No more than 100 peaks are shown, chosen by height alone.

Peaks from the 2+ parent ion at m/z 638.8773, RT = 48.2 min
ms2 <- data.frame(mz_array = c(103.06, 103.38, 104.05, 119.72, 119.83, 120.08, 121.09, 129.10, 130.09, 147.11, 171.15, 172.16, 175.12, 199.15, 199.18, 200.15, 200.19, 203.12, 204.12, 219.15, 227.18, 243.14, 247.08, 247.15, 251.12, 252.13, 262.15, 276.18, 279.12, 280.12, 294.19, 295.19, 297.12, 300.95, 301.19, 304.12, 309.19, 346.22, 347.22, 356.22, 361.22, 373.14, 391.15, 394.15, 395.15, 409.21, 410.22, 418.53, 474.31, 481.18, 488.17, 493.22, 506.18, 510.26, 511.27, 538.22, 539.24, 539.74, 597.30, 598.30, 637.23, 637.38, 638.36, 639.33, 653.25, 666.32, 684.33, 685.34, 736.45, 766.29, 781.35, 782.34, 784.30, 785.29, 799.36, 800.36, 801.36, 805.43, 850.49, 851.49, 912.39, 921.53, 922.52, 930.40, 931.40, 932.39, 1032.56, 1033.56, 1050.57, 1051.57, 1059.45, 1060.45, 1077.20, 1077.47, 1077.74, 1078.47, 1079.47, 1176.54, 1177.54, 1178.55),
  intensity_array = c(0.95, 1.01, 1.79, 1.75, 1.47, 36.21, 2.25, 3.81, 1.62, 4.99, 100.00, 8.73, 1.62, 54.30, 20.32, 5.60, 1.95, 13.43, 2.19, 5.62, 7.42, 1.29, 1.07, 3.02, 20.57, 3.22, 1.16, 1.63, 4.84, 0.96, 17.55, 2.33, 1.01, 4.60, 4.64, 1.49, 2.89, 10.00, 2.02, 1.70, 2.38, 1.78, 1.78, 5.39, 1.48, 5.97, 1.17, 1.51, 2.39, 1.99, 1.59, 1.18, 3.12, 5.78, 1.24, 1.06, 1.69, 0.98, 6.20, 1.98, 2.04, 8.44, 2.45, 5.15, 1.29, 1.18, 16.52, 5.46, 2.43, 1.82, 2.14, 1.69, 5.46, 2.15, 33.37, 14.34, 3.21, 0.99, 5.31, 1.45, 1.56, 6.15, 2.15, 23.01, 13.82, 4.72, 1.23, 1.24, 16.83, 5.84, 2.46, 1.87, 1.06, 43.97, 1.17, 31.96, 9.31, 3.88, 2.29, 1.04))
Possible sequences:
  LIEANVYIVSR (0.90)
Modified residues: none
Formula: C58H97N15O17
Calculated mass: 1275.7187 Da
Mass error: +16.7 ppm
Matched intensity: 11%
Cleavages seen: 8 of 10
Protein's organism: Brochothrix thermosphacta
Measured neutral mass: 1275.740 Da
Order taken from the database: V6-Y7
What each peak is: {"175.12": "y1", "262.15": "y2", "361.22": "y3", "474.31": "y4", "736.45": "y6", "850.49": "y7", "921.53": "y8", "1050.57": "y9", "227.18": "b2", "356.22": "b3", "1032.56": "y9-H2O", "199.18": "a2", "200.19": "a2 13C", "851.49": "y7 13C", "1033.56": "y9-H2O 13C", "1051.57": "y9 13C"}
Likely also present: VVFMDSSTDFK, 2+, precursor 638.31. Ions: y1 147.11, b2 199.15, y2 294.19, b3 346.22, y3 409.21, y4 510.26, y5 597.30, y6 684.33, y7 799.36, y8 930.40, y9 1077.47, y10 1176.54

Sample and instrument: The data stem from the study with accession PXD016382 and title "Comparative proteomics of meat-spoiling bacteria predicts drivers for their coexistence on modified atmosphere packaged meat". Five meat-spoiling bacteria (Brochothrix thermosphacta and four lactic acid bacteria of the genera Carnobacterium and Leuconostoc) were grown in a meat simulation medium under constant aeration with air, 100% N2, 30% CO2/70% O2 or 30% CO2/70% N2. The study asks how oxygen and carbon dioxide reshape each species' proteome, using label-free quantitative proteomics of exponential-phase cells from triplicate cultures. The sample: material: bacterial cells; medium: meat simulation medium; time: exponential growth phase. Protease used: trypsin. Instrument = Q Exactive HF-X; fragmentation = HCD.